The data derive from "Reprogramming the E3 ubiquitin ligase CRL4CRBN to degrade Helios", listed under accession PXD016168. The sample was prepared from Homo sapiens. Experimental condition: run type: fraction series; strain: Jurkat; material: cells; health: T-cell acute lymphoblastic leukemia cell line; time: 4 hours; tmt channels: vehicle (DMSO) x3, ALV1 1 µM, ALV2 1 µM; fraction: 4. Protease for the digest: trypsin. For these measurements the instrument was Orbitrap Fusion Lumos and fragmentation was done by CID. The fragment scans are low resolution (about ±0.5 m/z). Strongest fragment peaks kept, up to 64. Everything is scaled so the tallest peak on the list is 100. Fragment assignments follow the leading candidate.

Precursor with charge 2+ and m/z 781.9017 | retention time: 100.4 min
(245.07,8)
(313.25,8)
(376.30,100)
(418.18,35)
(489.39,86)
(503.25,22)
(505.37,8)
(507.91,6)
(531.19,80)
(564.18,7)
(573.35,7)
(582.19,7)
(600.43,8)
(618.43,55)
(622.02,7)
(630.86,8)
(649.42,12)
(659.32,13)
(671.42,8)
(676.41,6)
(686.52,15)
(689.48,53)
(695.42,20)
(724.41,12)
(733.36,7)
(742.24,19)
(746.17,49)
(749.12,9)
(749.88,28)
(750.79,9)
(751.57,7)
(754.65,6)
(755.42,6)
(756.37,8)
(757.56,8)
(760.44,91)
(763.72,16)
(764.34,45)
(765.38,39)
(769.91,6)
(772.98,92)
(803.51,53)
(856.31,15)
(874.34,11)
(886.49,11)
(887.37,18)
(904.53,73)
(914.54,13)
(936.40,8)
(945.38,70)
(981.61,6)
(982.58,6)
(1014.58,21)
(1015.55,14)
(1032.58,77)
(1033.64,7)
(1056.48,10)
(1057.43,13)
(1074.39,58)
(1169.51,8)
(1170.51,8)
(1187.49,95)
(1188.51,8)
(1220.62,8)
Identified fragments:
376.30,y1
489.39,y2
618.43,y3
689.48,y4
803.51,y5
904.53,y6
1032.58,y7
573.35,y8 2+
630.86,y9 2+
695.42,y10 2+
418.18,b3
531.19,b4
659.32,b5
760.44,b6
874.34,b7
945.38,b8
1074.39,b9
1187.49,b10
600.43,y3-H2O
671.42,y4-H2O
886.49,y6-H2O
1014.58,y7-H2O
507.91,y7-H2O 2+
622.02,y9-H2O 2+
686.52,y10-H2O 2+
742.24,b6-H2O
856.31,b7-H2O
1056.48,b9-H2O
1057.43,b9-NH3
1169.51,b10-H2O
503.25,a4
772.98,parent-H2O 2+
1033.64,y7 M+1
1188.51,b10 M+1
Putative peptide: [+42.0106]-MEDIQTNAELK[+229.1629] (almost certain)
PTMs: acetylation on the N-terminus and a TMT 6/10/11-plex tag on K11 | Bond coverage: 10 of 10 | Source protein: Zinc finger protein Aiolos (IKZF3, Q9UKT9) | Precursor neutral mass: 1561.789 Da | Stretches of unproven order: none